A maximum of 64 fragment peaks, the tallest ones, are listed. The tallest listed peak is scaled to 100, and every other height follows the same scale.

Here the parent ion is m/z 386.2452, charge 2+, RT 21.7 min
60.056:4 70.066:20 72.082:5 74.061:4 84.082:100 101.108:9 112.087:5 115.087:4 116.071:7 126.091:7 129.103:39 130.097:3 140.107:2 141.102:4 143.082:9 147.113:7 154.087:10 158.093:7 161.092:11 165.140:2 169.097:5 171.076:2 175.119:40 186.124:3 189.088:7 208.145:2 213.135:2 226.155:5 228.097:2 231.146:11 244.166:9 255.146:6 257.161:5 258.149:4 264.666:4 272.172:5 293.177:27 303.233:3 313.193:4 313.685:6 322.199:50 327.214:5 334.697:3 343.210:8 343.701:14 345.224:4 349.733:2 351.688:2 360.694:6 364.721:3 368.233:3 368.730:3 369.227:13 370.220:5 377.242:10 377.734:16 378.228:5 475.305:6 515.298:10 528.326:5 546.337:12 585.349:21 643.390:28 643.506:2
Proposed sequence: KPAATRK (confident)
Monoisotopic mass: 770.4763 Da
Precursor mass error: -0.5 ppm
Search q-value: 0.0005
Precursor neutral mass: 770.476 Da
Stretches of unproven order: T5-R6
Peaks accounted for:
60.056 4 ?
70.066 20 imm. P
72.082 5 ?
74.061 4 imm. T
84.082 100 imm. K-NH3
101.108 9 a1
112.087 5 imm. R-NH3
115.087 4 ?
116.071 7 ?
126.091 7 ?
129.103 39 y1-H2O
130.097 3 ?
140.107 2 ?
141.102 4 ?
143.082 9 ?
147.113 7 y1
154.087 10 ?
158.093 7 ?
161.092 11 ?
165.140 2 ?
169.097 5 ?
171.076 2 ?
175.119 40 ?
186.124 3 ?
189.088 7 ?
208.145 2 b2-H2O
213.135 2 ?
226.155 5 b2
228.097 2 ?
231.146 11 ?
244.166 9 ?
255.146 6 ?
257.161 5 ?
258.149 4 ?
264.666 4 y5-H2O²⁺
272.172 5 ?
293.177 27 ?
303.233 3 ?
313.193 4 b6²⁺
313.685 6 y6-NH3²⁺
322.199 50 y6²⁺
327.214 5 ?
334.697 3 ?
343.210 8 ?
343.701 14 ?
345.224 4 ?
349.733 2 ?
351.688 2 ?
360.694 6 ?
364.721 3 ?
368.233 3 b4
368.730 3 ?
369.227 13 ?
370.220 5 ?
377.242 10 p-H2O²⁺
377.734 16 p-NH3²⁺
378.228 5 ?
475.305 6 y4
515.298 10 ?
528.326 5 y5-H2O
546.337 12 y5
585.349 21 ?
643.390 28 y6
643.506 2 ?

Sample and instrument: Species: Homo sapiens. The sample: strain: U2OS; material: cells (histone gel bands from total extract). Protein cleavage by trypsin. Recorded with HCD fragmentation (instrument: Q Exactive HF).